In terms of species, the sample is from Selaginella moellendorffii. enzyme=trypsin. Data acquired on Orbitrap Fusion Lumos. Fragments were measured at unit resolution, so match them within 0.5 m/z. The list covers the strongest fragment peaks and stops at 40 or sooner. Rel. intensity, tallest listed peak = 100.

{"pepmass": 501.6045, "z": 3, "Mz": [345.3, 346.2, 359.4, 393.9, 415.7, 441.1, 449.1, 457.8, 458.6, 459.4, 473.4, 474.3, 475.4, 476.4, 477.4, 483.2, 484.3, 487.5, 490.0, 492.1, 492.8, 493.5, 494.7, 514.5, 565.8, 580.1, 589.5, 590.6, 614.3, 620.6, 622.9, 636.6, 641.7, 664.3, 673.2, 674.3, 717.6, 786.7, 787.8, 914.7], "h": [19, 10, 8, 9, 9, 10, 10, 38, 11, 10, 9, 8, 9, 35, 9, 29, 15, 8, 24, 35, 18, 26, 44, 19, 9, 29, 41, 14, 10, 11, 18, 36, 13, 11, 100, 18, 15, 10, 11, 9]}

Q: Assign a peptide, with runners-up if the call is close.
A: SADGKDVLQLMLGR
Est. probability: 99%

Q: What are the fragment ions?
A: 345.3 y_3, 359.4 y_6++, 393.9 b_8++, 449.1 b_9-H2O++ or y_12+++, 457.8 b_9++, 476.4 y_4, 477.4 y_4 isotope, 580.1 b_11++, 589.5 y_5, 590.6 y_5 isotope, 636.6 b_12++, 673.2 y_12++, 717.6 y_6, 786.7 b_8, 914.7 b_9

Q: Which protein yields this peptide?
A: ER membrane protein complex subunit 1 (SELMODRAFT_84520, D8R415), residues 752 to 765; it is shared, with other genes numbering 1.

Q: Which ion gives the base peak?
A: Ion: y_12++. m/z: 673.2. Corresponds to the last 12 residues (DGKDVLQLMLGR), charge 2+.